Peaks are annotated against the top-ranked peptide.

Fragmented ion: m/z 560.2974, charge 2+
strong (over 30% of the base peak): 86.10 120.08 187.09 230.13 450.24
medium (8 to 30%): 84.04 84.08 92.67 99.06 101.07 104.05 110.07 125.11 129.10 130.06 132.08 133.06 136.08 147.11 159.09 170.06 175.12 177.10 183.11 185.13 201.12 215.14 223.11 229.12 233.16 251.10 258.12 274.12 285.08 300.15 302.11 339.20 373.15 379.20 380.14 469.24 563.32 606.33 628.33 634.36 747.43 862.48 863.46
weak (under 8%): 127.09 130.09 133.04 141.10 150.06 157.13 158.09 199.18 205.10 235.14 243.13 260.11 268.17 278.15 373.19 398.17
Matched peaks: {"147.11": "y1 +K", "278.15": "y2 +M", "379.20": "y3 +T", "450.24": "y4 +A", "563.32": "y5 +I", "634.36": "y6 +A", "747.43": "y7 +I", "862.48": "y8 +D", "258.12": "b2 +AW", "373.15": "b3 +D", "129.10": "y1-H2O", "130.09": "y1-NH3", "230.13": "a2", "300.15": "int. DIA", "84.08": "imm(K-NH3)", "86.10": "imm(L/I)", "104.05": "imm(M)", "159.09": "imm(W)"}
Peptide call: AWDIAIATMK, probability 99%
Modified residues: none
Chemical formula: C51H82N12O14S
Calculated mass: 1118.5794 Da
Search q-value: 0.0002
Taxon: Homo sapiens
Precursor neutral mass: 1118.580 Da

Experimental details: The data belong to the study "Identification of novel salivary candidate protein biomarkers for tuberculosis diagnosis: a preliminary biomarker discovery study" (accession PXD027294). This sample is of Homo sapiens origin. Conditions of this sample: material: saliva. Enzyme: trypsin. How were the spectra acquired? On Q Exactive, using HCD.